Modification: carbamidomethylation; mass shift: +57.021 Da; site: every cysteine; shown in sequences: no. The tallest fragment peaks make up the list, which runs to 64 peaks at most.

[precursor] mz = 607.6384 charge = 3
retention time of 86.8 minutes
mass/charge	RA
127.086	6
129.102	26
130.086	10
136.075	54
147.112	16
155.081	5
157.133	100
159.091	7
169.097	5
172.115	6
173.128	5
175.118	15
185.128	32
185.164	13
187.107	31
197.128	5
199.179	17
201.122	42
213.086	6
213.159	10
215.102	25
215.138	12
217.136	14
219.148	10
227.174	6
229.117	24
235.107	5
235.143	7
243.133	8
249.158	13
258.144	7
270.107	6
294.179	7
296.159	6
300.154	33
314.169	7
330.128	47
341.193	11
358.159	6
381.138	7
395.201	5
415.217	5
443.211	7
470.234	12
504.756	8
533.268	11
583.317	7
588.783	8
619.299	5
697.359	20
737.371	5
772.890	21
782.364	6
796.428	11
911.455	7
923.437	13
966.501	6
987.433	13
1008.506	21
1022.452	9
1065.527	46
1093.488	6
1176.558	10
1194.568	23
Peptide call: AIDVDIEGPDVNIEGHK (99%)
Chemical formula: C78H125N21O29 | Share of listed intensity explained: 66% | Protein match: AHNAK nucleoprotein (AHNAK, A0A671VWS5) | Precursor neutral mass: 1819.893 Da
Explained peaks: 127.09 GP-CO internal | 129.10 y1-H2O | 130.09 y1-NH3 | 147.11 y1 | 155.08 GP internal | 157.13 a2 | 185.13 b2 | 187.11 DV-CO internal | 201.12 ID-CO internal | 213.09 PD internal | 215.10 DV internal | 215.14 IE-CO internal | 229.12 ID internal | 243.13 IE internal | 270.11 GPD internal | 300.15 b3 | 330.13 DVD internal | 341.19 y3 | 358.16 DIE internal | 443.21 IDVD internal | 470.23 y4 | 504.76 y9 2+ | 533.27 y10 2+ | 583.32 y5 | 588.78 y11-H2O 2+ | 697.36 y6 | 796.43 y7 | 911.46 y8 | 1008.51 y9 | 1065.53 y10 | 1176.56 y11-H2O | 1194.57 y11

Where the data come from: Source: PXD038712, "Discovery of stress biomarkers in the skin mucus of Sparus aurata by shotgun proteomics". The material is from Sparus aurata. Conditions of this sample: material: skin mucus; treatment: hypoxia. The protein sample was treated with trypsin for digestion. MS used: Q Exactive.